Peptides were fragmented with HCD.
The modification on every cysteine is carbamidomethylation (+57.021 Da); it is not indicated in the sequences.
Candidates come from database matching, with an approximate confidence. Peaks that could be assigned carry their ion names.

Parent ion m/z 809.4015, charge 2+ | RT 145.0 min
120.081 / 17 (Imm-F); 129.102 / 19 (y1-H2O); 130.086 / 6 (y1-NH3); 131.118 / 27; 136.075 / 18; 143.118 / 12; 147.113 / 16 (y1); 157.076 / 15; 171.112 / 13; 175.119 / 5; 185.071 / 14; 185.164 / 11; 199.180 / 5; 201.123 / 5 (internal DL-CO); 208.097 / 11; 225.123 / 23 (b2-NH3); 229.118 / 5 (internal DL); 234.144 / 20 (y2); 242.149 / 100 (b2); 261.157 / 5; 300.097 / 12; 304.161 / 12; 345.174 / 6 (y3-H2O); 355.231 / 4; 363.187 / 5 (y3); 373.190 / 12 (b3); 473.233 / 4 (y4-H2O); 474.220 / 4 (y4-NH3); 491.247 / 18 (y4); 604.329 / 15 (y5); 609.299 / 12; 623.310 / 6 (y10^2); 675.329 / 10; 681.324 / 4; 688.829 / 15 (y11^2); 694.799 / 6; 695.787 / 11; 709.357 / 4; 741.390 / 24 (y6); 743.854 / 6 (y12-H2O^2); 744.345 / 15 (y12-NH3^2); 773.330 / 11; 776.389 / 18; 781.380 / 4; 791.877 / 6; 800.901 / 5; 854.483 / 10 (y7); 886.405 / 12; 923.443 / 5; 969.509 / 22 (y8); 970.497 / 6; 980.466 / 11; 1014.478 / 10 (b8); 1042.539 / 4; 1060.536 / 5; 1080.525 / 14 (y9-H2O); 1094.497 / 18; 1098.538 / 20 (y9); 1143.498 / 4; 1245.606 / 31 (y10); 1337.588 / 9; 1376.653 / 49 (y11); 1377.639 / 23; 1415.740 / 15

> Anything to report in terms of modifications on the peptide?
No modifications to list.

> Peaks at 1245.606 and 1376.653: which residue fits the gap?
Delta = 131.047; match: methionine (M) (residue mass 131.040).

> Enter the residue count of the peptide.
Residue count: 13.

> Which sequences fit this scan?
- LQMFEDLHIQESK	99%

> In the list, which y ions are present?
y1, y2, y3, y4, y5, y6, y7, y8, y9, y10 and y11.

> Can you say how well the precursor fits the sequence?
theoretical_mz=809.4007; error=+1.0 ppm.

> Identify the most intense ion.
The peak at m/z 242.149 is the ion b2, which here means the first 2 residues (LQ), charge 1+.

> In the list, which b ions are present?
b2, b3 and b8.